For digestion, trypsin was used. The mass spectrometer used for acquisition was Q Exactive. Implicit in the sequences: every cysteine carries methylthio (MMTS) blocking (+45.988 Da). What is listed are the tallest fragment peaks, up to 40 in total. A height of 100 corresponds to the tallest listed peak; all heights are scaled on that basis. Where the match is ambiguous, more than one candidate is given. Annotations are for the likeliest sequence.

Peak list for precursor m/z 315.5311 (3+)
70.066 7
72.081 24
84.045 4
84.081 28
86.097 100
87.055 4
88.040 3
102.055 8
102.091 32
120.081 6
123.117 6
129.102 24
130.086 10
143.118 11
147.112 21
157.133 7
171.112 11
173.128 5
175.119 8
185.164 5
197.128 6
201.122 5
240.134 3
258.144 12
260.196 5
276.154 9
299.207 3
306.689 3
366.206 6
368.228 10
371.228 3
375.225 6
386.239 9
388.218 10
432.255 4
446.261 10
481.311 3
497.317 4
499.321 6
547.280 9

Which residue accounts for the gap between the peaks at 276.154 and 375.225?
Taking the difference yields 99.071, in agreement with valine (V), residue mass 99.068.

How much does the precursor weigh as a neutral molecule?
943.571 Da; that is (m/z − 1.00728) times 3.

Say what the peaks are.
72.081 = imm V | 84.045 = imm E-H2O | 84.081 = imm K-NH3 | 86.097 = imm L/I | 102.055 = imm E | 129.102 = y1-H2O | 130.086 = y1-NH3 | 143.118 = int(AV-CO) | 147.112 = y1 | 171.112 = int(AV) | 173.128 = int(SL-CO) | 201.122 = int(SL) | 258.144 = y2-H2O | 276.154 = y2 | 299.207 = b3 | 368.228 = b4-H2O | 371.228 = int(AVSL) | 375.225 = y3 | 386.239 = b4 | 446.261 = y4 | 481.311 = b5-H2O | 499.321 = b5

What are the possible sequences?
{"KAVSLAVEK": "99%"}

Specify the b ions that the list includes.
b3, b4 and b5.